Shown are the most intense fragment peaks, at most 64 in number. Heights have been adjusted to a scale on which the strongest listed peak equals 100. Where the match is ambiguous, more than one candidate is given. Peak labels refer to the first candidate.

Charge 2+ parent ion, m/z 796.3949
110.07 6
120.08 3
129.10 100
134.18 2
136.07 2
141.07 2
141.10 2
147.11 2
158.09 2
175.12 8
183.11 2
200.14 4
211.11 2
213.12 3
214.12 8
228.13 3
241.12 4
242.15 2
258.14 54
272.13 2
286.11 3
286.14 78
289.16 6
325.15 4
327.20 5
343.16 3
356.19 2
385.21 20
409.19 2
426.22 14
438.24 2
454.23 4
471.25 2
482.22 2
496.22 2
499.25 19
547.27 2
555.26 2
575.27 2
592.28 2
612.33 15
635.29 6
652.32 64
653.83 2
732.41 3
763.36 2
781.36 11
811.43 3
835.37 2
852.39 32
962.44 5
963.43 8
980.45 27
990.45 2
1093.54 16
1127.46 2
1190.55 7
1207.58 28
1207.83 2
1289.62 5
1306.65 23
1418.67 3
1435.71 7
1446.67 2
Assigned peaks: 175.12 -> y1, 289.16 -> y2, 426.22 -> y3, 555.26 -> y4, 652.32 -> y5, 781.36 -> y6, 852.39 -> y7, 980.45 -> y8, 1093.54 -> y9, 547.27 -> y9++, 1207.58 -> y10, 1306.65 -> y11, 653.83 -> y11++, 286.14 -> b2, 385.21 -> b3, 499.25 -> b4, 612.33 -> b5, 811.43 -> b7, 158.09 -> y1-NH3, 272.13 -> y2-NH3, 409.19 -> y3-NH3, 635.29 -> y5-NH3, 835.37 -> y7-NH3, 962.44 -> y8-H2O, 963.43 -> y8-NH3, 1190.55 -> y10-NH3, 1289.62 -> y11-NH3, 1418.67 -> y12-NH3, 129.10 -> a1, 258.14 -> a2, 471.25 -> a4, 200.14 -> internal NL-CO, 214.12 -> internal VN, 228.13 -> internal NL, 242.15 -> internal LQ, 325.15 -> internal EVN-H2O, 327.20 -> internal VNL, 343.16 -> internal EVN, 356.19 -> internal NLQ, 110.07 -> imm H
Sequence: [Carbamidomethyl]-VEVNLQAEPEHNR
Probability correct: 0.75
Measured neutral mass: 1590.775 Da

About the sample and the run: The sample was taken from Escherichia coli. The protein sample was treated with trypsin for digestion. Data were collected with HCD fragmentation on Q Exactive.